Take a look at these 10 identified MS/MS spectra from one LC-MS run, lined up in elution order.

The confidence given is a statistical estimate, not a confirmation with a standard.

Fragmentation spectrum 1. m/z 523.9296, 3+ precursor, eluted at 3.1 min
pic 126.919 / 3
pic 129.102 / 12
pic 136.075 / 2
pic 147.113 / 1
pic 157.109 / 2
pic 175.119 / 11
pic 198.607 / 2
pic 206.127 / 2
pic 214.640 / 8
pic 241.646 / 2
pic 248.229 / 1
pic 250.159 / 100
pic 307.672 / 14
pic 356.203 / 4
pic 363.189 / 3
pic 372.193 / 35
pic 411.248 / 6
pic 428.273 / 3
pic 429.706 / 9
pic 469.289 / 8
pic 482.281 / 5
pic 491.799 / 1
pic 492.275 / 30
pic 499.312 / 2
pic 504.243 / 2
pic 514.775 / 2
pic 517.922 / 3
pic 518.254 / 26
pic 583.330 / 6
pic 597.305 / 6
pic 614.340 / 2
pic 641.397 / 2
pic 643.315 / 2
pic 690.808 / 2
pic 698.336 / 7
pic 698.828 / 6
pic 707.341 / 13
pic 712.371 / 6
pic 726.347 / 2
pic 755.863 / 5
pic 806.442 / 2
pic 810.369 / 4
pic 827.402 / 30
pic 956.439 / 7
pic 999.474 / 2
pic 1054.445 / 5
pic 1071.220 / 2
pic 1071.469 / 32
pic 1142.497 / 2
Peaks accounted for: 157.109 is y1-H2O, 175.119 is y1, 206.127 is y3-NH3^2, 214.640 is y3^2, 241.646 is y4-NH3^2, 250.159 is y4^2, 307.672 is y5^2, 356.203 is b3, 363.189 is y6-H2O^2, 372.193 is y6^2, 411.248 is y3-NH3, 428.273 is y3, 429.706 is y7^2, 469.289 is b4, 482.281 is y4-NH3, 499.312 is y4, 517.922 is precursor-H2O^3, 518.254 is precursor-NH3^3, 583.330 is b5, 597.305 is y5-NH3, 614.340 is y5, 643.315 is y11^2, 698.336 is b12^2, 698.828 is y12-NH3^2, 707.341 is y12^2, 712.371 is b6, 726.347 is y6-NH3, 810.369 is b7-NH3, 827.402 is b7, 956.439 is b8, 1054.445 is b9-NH3, 1071.469 is b9, 1142.497 is b10
Hits:
1) RQALNEDEDAPRR | 99%
Explained intensity: 84%

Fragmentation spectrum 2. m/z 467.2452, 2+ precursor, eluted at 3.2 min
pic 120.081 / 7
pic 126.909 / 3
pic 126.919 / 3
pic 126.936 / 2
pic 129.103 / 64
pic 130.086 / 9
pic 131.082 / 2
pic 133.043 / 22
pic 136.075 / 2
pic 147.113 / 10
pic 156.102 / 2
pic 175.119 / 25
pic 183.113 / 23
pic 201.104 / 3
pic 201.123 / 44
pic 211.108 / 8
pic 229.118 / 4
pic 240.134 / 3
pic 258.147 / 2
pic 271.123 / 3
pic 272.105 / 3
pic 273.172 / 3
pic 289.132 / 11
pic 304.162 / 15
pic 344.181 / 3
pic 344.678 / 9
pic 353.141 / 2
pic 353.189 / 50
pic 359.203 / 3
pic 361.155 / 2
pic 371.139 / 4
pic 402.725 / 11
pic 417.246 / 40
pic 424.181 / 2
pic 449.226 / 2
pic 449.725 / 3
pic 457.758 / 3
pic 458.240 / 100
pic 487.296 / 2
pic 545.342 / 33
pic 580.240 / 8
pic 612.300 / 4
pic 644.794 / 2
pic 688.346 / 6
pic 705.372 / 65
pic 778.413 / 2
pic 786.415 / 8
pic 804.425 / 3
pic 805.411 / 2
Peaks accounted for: 133.043 is imm C(cam), 175.119 is y1, 201.123 is a2, 211.108 is b2-H2O, 229.118 is b2, 273.172 is y4^2, 289.132 is int. C[Carbamidomethyl]K, 304.162 is y2, 344.181 is y5-H2O^2, 344.678 is y5-NH3^2, 353.189 is y5^2, 361.155 is a3, 371.139 is b3-H2O, 402.725 is y6^2, 417.246 is y3, 458.240 is precursor-H2O^2, 545.342 is y4, 688.346 is y5-NH3, 705.372 is y5
Hits:
1) EVC[Carbamidomethyl]KLER | 99%
Explained intensity: 71%

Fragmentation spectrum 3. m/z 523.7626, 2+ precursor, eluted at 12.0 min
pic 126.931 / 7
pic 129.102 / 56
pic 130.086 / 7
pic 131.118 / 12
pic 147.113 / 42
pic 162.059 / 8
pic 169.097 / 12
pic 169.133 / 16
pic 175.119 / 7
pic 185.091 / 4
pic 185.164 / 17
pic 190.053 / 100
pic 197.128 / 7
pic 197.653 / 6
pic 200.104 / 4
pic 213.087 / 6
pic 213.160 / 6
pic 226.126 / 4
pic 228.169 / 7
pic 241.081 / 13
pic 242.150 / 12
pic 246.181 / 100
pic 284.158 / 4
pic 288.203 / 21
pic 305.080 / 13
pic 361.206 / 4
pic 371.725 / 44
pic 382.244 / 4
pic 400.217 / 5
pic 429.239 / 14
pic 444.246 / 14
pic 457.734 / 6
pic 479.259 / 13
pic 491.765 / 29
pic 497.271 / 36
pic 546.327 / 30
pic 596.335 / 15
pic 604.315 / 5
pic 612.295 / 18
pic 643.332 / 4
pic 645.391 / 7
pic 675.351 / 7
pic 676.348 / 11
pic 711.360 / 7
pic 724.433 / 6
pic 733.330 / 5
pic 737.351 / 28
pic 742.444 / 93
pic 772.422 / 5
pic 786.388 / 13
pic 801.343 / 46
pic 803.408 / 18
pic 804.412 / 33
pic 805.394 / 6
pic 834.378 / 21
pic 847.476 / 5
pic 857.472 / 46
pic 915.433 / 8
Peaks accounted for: 129.102 is y1-H2O, 130.086 is y1-NH3, 147.113 is y1, 162.059 is a1, 169.133 is int. PV-CO, 185.091 is int. DP-CO, 190.053 is b1, 197.128 is int. PV, 213.087 is int. DP, 228.169 is y2-H2O, 241.081 is b2-CH4SO, 246.181 is y2, 305.080 is b2, 361.206 is y3, 371.725 is y7^2, 382.244 is int. PVGK, 400.217 is int. VGKD, 429.239 is y8^2, 491.765 is precursor-CH4SO^2, 497.271 is int. PVGKD, 546.327 is y5, 596.335 is int. PVGKDV, 645.391 is y6, 724.433 is y7-H2O, 742.444 is y7, 801.343 is b7, 857.472 is y8
Hits:
1) [Acetyl]-M[Oxidation]DPVGKDVK | 99%
Explained intensity: 69%

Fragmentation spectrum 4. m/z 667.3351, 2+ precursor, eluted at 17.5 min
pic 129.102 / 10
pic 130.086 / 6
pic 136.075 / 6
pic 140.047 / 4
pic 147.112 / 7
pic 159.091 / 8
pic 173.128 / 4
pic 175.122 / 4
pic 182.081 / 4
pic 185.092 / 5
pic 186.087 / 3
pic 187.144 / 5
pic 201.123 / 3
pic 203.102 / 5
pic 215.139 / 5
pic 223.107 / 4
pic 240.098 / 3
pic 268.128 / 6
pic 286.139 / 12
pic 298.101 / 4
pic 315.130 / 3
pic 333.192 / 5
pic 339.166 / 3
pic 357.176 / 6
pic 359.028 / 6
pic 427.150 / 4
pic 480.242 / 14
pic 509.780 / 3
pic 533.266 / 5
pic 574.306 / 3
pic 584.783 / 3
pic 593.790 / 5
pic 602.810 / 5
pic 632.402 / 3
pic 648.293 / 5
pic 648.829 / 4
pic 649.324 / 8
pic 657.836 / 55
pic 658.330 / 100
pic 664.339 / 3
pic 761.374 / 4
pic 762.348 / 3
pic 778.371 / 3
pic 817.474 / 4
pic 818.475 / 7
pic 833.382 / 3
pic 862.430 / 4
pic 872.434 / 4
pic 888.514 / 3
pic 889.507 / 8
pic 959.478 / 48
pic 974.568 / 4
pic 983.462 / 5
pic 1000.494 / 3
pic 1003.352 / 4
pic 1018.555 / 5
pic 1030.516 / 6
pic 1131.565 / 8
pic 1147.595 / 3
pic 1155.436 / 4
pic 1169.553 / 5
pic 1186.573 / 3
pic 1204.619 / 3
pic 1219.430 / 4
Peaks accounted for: 175.122 is y1, 185.092 is b2-H2O, 187.144 is int. TL-CO, 203.102 is b2, 215.139 is int. TL, 286.139 is b3-H2O, 357.176 is b4-H2O, 480.242 is y9^2, 533.266 is y5, 648.293 is y6, 658.330 is precursor-H2O^2, 761.374 is y7, 862.430 is y8, 959.478 is y9, 1030.516 is y10, 1131.565 is y11
Hits:
1) TTTAPTLDEGATR | 99%
Explained intensity: 48%

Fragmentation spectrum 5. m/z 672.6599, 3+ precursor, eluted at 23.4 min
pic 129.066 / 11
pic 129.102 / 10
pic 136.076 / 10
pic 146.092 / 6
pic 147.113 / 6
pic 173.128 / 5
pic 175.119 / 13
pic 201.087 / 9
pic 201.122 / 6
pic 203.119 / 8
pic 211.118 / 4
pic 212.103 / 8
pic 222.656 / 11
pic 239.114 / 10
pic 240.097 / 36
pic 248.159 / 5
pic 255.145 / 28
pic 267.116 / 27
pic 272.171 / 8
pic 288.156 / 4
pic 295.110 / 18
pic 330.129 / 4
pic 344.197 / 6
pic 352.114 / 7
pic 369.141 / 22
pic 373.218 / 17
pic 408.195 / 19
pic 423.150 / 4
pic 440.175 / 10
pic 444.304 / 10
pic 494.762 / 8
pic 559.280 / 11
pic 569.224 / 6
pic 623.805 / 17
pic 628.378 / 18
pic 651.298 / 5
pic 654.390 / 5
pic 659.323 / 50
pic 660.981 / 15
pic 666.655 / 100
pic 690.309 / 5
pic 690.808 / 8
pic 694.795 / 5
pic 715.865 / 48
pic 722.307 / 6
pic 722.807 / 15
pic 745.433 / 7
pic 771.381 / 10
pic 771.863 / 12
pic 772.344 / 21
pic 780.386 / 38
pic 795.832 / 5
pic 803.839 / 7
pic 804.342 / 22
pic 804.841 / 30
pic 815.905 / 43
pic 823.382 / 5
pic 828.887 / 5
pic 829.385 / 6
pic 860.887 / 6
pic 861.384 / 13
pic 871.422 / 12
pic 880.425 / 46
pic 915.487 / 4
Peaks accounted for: 175.119 is y1, 201.087 is int. EA, 222.656 is y3^2, 239.114 is b2-H2O, 240.097 is b2-NH3, 330.129 is int. EAE, 369.141 is b3-NH3, 373.218 is y6^2, 440.175 is b4-NH3, 444.304 is y3, 494.762 is y8^2, 559.280 is y9^2, 569.224 is b5-NH3, 623.805 is y10^2, 659.323 is y11^2, 666.655 is precursor-H2O^3, 715.865 is y12^2, 745.433 is y6, 771.381 is y13-H2O^2, 780.386 is y13^2, 815.905 is y14^2, 871.422 is y15-H2O^2, 880.425 is y15^2
Hits:
1) QQEAELAEEQDSVDRIR | 99%
Explained intensity: 56%

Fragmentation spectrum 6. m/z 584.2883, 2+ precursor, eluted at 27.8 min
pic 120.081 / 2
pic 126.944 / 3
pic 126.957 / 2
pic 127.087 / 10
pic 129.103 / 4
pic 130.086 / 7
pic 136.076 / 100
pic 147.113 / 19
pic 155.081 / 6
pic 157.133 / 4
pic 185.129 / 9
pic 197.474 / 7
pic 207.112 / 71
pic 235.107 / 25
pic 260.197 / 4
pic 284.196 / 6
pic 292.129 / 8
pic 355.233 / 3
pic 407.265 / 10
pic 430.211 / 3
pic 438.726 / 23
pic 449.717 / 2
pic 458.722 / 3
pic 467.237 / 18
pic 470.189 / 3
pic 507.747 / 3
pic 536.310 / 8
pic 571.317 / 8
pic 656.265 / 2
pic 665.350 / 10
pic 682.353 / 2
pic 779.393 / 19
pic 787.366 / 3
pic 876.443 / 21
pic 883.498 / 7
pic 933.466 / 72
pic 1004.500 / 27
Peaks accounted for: 120.081 is imm F, 127.087 is int. GP-CO, 129.103 is y1-H2O, 130.086 is y1-NH3, 136.076 is imm Y, 147.113 is y1, 155.081 is int. GP, 207.112 is a2, 235.107 is b2, 260.197 is y2, 292.129 is b3, 407.265 is y3, 430.211 is y7-NH3^2, 438.726 is y7^2, 458.722 is y8-NH3^2, 467.237 is y8^2, 470.189 is int. PNEE, 536.310 is y4, 665.350 is y5, 779.393 is y6, 876.443 is y7, 933.466 is y8, 1004.500 is y9
Hits:
1) YAGPNEEFLK | 99%
Explained intensity: 89%

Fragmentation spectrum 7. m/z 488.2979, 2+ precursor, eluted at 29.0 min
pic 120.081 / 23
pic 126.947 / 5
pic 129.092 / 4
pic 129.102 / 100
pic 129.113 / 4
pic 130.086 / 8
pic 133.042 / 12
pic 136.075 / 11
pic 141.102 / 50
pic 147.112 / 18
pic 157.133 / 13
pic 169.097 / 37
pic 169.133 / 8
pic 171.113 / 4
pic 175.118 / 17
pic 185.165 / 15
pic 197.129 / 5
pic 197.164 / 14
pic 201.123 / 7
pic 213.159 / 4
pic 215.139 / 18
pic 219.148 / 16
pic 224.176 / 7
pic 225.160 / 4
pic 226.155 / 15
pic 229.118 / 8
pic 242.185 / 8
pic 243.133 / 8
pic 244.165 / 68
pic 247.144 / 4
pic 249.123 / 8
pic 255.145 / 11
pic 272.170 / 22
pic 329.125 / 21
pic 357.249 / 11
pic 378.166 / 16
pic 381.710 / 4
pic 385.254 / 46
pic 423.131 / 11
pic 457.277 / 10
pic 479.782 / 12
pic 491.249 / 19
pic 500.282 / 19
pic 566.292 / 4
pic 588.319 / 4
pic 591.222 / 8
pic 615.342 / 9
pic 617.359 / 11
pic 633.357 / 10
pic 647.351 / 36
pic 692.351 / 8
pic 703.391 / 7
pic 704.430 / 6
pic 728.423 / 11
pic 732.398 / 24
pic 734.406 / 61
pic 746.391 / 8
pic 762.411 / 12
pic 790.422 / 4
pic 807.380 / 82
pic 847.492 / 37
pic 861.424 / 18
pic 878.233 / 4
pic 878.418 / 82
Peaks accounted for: 120.081 is imm F, 129.102 is y1-H2O, 130.086 is y1-NH3, 147.112 is y1, 224.176 is b2-H2O, 225.160 is b2-NH3, 226.155 is y2-H2O, 242.185 is b2, 244.165 is y2, 357.249 is y3, 378.166 is int. TFE, 479.782 is precursor-NH3^2, 491.249 is int. LTFE, 615.342 is y5-H2O, 633.357 is y5, 734.406 is y6, 847.492 is y7
Hits:
1) KLTFELPK | 98%
Explained intensity: 36%

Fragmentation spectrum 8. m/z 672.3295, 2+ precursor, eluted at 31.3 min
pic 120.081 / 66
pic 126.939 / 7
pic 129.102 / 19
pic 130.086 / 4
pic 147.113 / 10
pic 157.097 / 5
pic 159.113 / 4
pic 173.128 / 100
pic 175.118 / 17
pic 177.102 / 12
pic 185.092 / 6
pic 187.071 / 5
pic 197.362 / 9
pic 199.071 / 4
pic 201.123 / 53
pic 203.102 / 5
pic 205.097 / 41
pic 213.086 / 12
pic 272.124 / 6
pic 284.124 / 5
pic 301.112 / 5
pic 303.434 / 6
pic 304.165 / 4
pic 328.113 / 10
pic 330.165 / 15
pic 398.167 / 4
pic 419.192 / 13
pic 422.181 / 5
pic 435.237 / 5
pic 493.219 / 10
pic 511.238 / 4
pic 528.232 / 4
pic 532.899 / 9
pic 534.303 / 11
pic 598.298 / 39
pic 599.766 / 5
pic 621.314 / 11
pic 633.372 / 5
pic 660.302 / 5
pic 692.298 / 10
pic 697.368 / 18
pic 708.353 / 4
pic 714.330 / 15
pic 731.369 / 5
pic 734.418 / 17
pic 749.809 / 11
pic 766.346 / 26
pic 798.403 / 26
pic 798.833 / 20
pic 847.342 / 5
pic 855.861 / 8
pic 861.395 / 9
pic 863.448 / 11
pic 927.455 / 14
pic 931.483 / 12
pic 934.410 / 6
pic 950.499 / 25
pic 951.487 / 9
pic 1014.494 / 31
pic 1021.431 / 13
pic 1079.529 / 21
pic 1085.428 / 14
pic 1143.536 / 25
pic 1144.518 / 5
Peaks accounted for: 173.128 is a2, 175.118 is y1, 201.123 is b2, 330.165 is b3, 435.237 is y3, 528.232 is b5-H2O, 534.303 is y4-CH4SO, 598.298 is y4, 633.372 is y5-CH4SO, 697.368 is y5, 734.418 is y6-CH4SO, 798.403 is y6, 927.455 is y7, 1014.494 is y8, 1079.529 is y9-CH4SO, 1143.536 is y9
Hits:
1) SLESETVYM[Oxidation]IR | 99%
Explained intensity: 44%
Probable co-eluting peptide: FGVDPDANLSDM[Oxidation]DKAC[Carbamidomethyl]SR (3+), giving 205.097 is b2, 304.165 is b3, 419.192 is b4, 422.181 is y3, 493.219 is y4, 621.314 is y5, 1085.428 is y9

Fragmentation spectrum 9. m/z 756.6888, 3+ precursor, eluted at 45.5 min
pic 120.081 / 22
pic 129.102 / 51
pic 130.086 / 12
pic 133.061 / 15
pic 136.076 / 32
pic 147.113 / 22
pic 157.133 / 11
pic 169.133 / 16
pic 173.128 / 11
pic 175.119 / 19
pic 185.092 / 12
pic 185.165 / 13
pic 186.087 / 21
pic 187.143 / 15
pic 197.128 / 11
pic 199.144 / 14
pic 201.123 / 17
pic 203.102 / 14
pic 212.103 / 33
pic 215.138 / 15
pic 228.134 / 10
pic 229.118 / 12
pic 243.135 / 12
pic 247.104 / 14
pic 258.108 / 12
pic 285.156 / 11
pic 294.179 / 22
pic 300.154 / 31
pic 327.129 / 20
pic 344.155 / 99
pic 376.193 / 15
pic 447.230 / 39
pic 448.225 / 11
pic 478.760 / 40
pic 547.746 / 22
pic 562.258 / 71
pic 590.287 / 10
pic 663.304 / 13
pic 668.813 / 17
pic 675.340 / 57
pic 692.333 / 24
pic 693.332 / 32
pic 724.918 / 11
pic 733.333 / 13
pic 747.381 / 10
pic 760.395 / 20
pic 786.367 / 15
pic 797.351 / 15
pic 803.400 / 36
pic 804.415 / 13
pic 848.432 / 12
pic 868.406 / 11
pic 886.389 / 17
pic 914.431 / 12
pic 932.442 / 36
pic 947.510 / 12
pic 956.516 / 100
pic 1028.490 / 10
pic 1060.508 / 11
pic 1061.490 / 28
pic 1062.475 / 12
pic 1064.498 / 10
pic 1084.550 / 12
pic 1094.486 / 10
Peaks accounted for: 129.102 is b2^2, 175.119 is y1, 300.154 is int. ADL, 376.193 is y3, 447.230 is y4, 547.746 is b9^2, 562.258 is y5, 668.813 is b11^2, 675.340 is y6, 733.333 is b12^2, 786.367 is y7-NH3, 803.400 is y7, 914.431 is y8-H2O, 932.442 is y8, 1061.490 is y9, 1094.486 is b9
Hits:
1) KKIEM[Oxidation]DM[Oxidation]ADLEEQLDASNR | 99%
Explained intensity: 34%

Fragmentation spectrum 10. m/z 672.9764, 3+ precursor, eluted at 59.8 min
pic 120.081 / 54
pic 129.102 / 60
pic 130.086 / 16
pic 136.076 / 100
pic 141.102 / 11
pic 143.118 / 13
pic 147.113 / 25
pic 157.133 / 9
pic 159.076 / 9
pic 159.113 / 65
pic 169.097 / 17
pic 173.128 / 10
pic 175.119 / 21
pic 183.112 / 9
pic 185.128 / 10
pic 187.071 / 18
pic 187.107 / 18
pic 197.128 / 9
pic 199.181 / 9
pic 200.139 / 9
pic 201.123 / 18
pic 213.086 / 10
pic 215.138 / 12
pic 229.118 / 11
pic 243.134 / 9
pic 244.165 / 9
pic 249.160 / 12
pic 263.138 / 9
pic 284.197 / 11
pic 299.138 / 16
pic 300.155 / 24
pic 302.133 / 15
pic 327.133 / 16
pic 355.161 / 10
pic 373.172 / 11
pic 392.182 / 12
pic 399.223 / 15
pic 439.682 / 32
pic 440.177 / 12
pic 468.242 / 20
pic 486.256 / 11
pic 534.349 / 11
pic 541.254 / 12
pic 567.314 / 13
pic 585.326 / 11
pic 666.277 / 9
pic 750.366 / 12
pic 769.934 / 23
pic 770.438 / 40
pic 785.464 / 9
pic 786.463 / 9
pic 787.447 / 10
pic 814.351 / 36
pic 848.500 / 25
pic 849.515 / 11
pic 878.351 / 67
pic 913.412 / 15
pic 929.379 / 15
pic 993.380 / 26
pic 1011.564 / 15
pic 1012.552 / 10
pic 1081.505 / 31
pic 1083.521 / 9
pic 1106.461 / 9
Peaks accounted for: 129.102 is y1-H2O, 130.086 is y1-NH3, 136.076 is imm Y, 147.113 is y1, 157.133 is int. AL-CO, 159.076 is int. DA-CO, 159.113 is a2, 169.097 is b2-H2O, 185.128 is int. AL, 187.071 is int. DA, 187.107 is b2, 201.123 is int. ID-CO, 213.086 is int. DP, 229.118 is int. ID, 263.138 is int. VY, 284.197 is int. ALV, 299.138 is int. YY-CO, 300.155 is int. DAL, 302.133 is b3, 327.133 is int. YY, 355.161 is b4-H2O, 373.172 is b4, 392.182 is int. YID, 399.223 is int. VDAL, 439.682 is y7^2, 468.242 is b5-H2O, 486.256 is b5, 567.314 is b6-H2O, 585.326 is b6, 666.277 is y5, 814.351 is y7-CH4SO, 878.351 is y7, 929.379 is y8-CH4SO, 993.380 is y8, 1106.461 is y9
Hits:
1) SVDALVYYIDPDNEEM[Oxidation]K | 99%
Explained intensity: 64%

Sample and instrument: Enzyme used for proteolysis: trypsin. Precursors were fragmented using HCD.